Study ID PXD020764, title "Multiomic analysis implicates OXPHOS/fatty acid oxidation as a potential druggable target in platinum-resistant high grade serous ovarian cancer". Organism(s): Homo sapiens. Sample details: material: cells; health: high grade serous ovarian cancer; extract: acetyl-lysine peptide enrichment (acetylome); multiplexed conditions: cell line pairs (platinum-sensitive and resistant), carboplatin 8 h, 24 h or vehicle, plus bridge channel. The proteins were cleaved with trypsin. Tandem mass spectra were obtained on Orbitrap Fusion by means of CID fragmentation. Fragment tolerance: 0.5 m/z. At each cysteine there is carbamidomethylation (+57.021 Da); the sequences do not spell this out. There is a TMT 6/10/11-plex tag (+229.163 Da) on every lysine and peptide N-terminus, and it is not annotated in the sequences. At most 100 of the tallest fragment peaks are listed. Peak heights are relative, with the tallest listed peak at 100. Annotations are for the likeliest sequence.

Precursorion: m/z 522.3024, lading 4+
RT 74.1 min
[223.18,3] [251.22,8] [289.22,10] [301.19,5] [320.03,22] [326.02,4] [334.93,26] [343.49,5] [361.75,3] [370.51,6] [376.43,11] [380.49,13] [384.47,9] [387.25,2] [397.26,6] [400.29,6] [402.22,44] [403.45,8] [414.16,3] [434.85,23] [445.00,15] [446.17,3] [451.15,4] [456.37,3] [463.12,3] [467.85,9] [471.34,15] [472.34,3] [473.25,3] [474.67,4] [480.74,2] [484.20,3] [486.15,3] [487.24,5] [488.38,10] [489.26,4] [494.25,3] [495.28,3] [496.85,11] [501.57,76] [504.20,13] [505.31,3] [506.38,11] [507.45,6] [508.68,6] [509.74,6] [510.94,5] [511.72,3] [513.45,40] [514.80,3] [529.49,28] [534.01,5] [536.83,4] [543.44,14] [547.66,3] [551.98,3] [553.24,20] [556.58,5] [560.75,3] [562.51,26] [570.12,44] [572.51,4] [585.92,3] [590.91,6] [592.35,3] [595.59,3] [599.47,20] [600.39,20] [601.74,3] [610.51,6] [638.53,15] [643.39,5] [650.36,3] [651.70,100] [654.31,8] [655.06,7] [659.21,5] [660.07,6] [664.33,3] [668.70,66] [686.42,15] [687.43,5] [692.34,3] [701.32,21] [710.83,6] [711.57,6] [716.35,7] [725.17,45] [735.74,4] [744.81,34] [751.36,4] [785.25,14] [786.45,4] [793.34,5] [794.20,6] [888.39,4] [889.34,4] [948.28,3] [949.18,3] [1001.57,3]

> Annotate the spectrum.
289.22 y3+; 402.22 y4+; 638.53 y6+; 320.03 y6++; 376.43 y7++; 445.00 y8++; 1001.57 y9+; 570.12 y10++; 380.49 y10+++; 651.70 y11++; 434.85 y11+++; 701.32 y12++; 467.85 y12+++; 744.81 y13++; 496.85 y13+++; 400.29 b2+; 471.34 b3+; 599.47 b4+; 686.42 b5+; 543.44 b8++; 668.70 b10++; 725.17 b11++; 529.49 b12+++; 562.51 b13+++; 501.57 y9++ or y5+; 472.34 b3+ 13C; 687.43 b5+ 13C

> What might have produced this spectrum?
{"LGAQSVYHLHIHVLGGR": "very strong, 99%"}

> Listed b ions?
b2, b3, b4, b5, b8, b10, b11, b12 and b13.